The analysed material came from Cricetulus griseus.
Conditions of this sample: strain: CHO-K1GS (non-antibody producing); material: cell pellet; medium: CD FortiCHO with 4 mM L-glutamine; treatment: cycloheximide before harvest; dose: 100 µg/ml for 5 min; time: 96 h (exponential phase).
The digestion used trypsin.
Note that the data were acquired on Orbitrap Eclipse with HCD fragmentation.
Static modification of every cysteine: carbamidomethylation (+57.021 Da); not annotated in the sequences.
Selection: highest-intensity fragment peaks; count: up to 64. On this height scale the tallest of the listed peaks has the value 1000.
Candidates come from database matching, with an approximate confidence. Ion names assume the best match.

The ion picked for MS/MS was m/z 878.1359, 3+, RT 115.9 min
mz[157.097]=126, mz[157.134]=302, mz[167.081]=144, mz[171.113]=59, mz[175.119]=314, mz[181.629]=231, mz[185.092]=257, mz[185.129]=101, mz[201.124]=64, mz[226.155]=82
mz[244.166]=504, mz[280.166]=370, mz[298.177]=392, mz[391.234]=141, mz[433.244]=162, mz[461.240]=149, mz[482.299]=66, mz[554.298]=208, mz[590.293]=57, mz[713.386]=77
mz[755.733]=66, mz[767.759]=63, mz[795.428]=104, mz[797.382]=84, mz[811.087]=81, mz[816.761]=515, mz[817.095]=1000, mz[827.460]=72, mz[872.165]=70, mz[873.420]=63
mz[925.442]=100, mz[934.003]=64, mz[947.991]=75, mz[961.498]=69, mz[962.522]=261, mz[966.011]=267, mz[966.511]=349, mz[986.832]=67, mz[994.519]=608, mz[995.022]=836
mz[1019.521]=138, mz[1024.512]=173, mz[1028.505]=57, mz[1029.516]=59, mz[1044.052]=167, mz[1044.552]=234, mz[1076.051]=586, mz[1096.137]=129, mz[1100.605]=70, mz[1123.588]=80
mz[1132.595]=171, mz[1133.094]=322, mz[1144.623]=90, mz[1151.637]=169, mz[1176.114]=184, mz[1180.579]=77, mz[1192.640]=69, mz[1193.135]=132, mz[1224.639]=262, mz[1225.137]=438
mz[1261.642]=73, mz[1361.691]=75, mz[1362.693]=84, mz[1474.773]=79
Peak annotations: y2+ +PK (244.166), y3+ +F (391.234), y4+ +Y (554.298), y6+ +QD (797.382), y7+ +Q (925.442), y8+ +V (1024.512), y9+ +V (1123.588), y11+ +TH (1361.691), y12+ +L (1474.773), y16++ (966.011), y17++ +G (994.519), y18++ +Y (1076.051), y19++ +L (1132.595), y20++ +S (1176.114), y21++ +P (1224.639), y21+++ (816.761), b2+ +AI (185.129), b5+ +PSL (482.299), y2-H2O+ (226.155), y17-CH4SO++ (962.522), y18-CH4SO++ (1044.052), y21-CH4SO++ (1192.640), a2+ (157.134), int. IPS-H2O (280.166), int. IPS (298.177), int. PSLY (461.240), y21+++ isotope (817.095), y16++ isotope (966.511), y17++ isotope (995.022), y18-CH4SO++ isotope (1044.552), y19++ isotope (1133.094), y21-CH4SO++ isotope (1193.135), y21++ isotope (1225.137), y11+ isotope (1362.693)
Sequences that fit:
1. AIPSLYGPLM(+15.99)VLTHVVQQDYFPK | 0.99
Modifications: oxidation on M10
Molecular formula: C124H190N28O33S
Precursor mass error: +3.3 ppm
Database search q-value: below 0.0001